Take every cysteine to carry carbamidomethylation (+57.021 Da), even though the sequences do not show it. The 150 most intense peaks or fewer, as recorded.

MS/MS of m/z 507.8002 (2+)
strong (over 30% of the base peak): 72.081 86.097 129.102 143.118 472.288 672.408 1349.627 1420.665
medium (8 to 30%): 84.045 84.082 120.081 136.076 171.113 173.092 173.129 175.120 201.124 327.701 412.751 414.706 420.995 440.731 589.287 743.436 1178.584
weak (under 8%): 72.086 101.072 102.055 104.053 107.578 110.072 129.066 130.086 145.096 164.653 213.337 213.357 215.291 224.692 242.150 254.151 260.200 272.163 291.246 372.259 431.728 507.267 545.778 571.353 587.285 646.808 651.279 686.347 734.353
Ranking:
* GLTALSSLPR, confident
PTMs: none | Elemental formula: C44H79N13O14 | Theoretical neutral mass: 1013.5869 Da
Peaks accounted for: immonium L/I 86.097, a2 143.118, b2 171.113, y1 175.120, b3-H2O 254.151, b3 272.163, y6-H2O^2+ 327.701, y4 472.288, y6 672.408, b8 743.436

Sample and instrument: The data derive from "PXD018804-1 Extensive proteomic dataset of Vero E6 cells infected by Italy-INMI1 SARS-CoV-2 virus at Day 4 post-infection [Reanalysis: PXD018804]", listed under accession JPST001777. Proteomic profiling of Vero E6 cells infected with the SARS-CoV-2 isolate Italy-INMI1, aimed at defining viral peptides suitable for detection. Cells were harvested 4 days after infection at a multiplicity of infection of 0.01. Sample conditions: organism: Chlorocebus sabaeus and SARS-CoV-2; strain: Vero E6 cells; virus isolate Italy-INMI1; material: cells; treatment: SARS-CoV-2 infection; dose: multiplicity of infection 0.01; time: 4 days post-infection. Digestion protease: trypsin. Acquisition instrument: Q Exactive HF.